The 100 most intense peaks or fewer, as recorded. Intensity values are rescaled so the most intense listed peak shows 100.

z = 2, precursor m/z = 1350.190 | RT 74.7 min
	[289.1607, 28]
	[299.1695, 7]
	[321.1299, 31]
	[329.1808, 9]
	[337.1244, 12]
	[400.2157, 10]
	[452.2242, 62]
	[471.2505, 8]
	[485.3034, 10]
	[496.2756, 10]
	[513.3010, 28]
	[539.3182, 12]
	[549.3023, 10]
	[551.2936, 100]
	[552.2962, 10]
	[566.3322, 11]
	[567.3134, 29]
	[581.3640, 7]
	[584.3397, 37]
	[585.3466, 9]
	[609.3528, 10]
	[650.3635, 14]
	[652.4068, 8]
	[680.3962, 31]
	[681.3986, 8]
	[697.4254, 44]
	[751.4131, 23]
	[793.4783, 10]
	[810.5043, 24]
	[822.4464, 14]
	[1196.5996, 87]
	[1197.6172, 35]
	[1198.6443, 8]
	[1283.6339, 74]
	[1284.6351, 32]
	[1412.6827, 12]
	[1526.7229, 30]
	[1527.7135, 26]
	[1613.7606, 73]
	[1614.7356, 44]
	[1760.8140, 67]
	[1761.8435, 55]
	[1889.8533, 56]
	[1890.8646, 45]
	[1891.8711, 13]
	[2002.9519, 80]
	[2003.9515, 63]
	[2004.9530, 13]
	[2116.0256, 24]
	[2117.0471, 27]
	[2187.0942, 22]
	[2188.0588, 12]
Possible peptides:
  ALTNLAILEFSNESPYNATVVYNR - very strong
Modified residues: none
Elemental formula: C121H187N31O39
Theoretical neutral mass: 2698.3602 Da
Bond coverage: 17 of 23
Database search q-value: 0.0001
From protein: Clustered mitochondria protein 1 (CLU1, Q03690)
Order not fixed by the main ion series: A1-N4, P15-N17, N23-R24
Peak labels: 289.1607: y2; 299.1695: internal NLA; 329.1808: internal LTN; 400.2157: b4; 452.2242: y3; 496.2756: b5-NH3; 513.3010: b5; 551.2936: y4; 552.2962: y4 13C; 566.3322: b6-H2O; 567.3134: b6-NH3; 584.3397: b6; 585.3466: b6 13C; 650.3635: y5; 680.3962: b7-NH3; 681.3986: b7-NH3 13C; 697.4254: b7; 751.4131: y6; 793.4783: b8-NH3; 810.5043: b8; 822.4464: y7; 1196.5996: y10; 1283.6339: y11; 1284.6351: y11 13C; 1412.6827: y12; 1526.7229: y13; 1527.7135: y13 13C; 1613.7606: y14; 1760.8140: y15; 1889.8533: y16; 1890.8646: y16 13C; 1891.8711: y16 13C2; 2002.9519: y17; 2003.9515: y17 13C; 2004.9530: y17 13C2; 2116.0256: y18; 2187.0942: y19

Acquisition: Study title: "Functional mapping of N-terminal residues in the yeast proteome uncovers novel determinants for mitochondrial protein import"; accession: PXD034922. Sample organism: Saccharomyces cerevisiae. The proteins had been digested by trypsin. Instrument: Q Exactive (fragmentation by HCD).